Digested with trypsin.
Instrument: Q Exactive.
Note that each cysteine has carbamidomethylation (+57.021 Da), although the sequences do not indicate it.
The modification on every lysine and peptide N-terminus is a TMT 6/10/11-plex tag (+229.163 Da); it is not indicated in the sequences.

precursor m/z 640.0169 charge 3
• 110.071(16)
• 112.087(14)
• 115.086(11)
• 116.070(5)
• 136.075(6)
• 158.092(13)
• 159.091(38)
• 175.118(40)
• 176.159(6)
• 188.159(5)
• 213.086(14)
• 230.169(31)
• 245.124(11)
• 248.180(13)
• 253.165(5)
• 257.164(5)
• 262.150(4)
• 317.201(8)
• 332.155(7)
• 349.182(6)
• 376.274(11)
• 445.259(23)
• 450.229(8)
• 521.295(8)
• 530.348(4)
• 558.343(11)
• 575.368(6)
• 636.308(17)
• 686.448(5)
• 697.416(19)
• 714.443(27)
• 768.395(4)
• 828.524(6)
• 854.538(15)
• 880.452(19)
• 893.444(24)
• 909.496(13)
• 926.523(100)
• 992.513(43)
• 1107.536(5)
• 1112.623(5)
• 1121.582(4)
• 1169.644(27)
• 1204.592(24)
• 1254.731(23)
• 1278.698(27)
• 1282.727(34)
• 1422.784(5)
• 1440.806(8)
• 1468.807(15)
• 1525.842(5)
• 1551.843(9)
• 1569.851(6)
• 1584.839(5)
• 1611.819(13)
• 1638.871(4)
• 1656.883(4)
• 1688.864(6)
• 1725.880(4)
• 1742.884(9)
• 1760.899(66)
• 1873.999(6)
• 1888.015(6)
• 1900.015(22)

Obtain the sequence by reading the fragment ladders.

Precursor neutral mass is 1917.029 Da (m/z 640.0169, charge state 3+).

y series, read from the C-terminus, beginning at water plus a proton (19.018):
y1 175.118: +156.100 = R
y2 262.150: +87.032 = S
y3 349.182: +87.032 = S
y4 450.229: +101.047 = T
y5 636.308: +186.079 = W
y ion 893.444: +257.136 = tentatively A + W, or R + T, order unknown
y ion 992.513: +99.069 = V
y ion 1107.536: +115.023 = D
y ion 1204.592: +97.056 = P
Intact peptide (MH+) less the final y ion: 713.44 = a gap, left open

b ladder as read from the N-terminus, with a proton (1.007) as the base:
b1 317.201: +316.194 = S with the terminal +229.16
b2 445.259: +128.058 = Q
b3 558.343: +113.084 = L/I
b4 714.443: +156.100 = R
b6 926.523: +212.080 = tentatively D + P, order unknown
b8 1112.623: +186.100 = tentatively S + V, order unknown
b9 1169.644: +57.021 = G
b10 1282.727: +113.083 = L/I
b11 1468.807: +186.080 = W
b12 1569.851: +101.044 = T
b13 1656.883: +87.032 = S
End of the b ladder to MH+ - H2O: 243.14 = tentatively R + S, order unknown

Given the precursor mass, the b ion at 1112.623 and the y ion at 893.444 break bonds that are 87.02 apart: S

Spectrum assigned to SQIRPDVSGIWTSSR (calc. 1917.027 Da). The steps do not tell L from I, so the letters chosen there are not shown by the ladders.

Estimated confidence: high, 99%
Ion assignments: 175.118 (y1); 262.150 (y2); 349.182 (y3); 450.229 (y4); 636.308 (y5); 893.444 (y8); 992.513 (y9); 1107.536 (y10); 1204.592 (y11); 317.201 (b1); 445.259 (b2); 558.343 (b3); 714.443 (b4); 926.523 (b6); 1112.623 (b8); 1169.644 (b9); 1282.727 (b10); 1468.807 (b11); 1569.851 (b12); 1656.883 (b13); 158.092 (y1-NH3); 245.124 (y2-NH3); 332.155 (y3-NH3); 697.416 (b4-NH3); 909.496 (b6-NH3); 1551.843 (b12-H2O); 1638.871 (b13-H2O); 530.348 (a3); 686.448 (a4); 1254.731 (a10); 1440.806 (a11); 213.086 (int(PD)); 112.087 (imm(R-NH3)); 159.091 (imm(W)); 230.169 (cleaved tag)